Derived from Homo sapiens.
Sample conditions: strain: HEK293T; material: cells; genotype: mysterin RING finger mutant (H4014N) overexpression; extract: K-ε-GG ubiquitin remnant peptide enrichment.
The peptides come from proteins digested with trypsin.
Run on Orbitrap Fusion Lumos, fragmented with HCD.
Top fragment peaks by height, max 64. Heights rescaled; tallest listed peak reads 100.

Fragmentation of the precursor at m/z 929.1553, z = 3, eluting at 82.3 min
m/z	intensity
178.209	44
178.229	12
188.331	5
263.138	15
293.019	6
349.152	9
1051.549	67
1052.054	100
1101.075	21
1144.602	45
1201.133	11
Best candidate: EGPTLSVPMVQGEC[Carbamidomethyl]LLK[GG]YQLRPR
Probability: 60%
Alternatives: none of these, probability 40%
Annotated peaks: 1051.55 (y16++); 1101.08 (y17++); 1144.60 (y18++); 1201.13 (y19++); 1052.05 (y16++ isotope)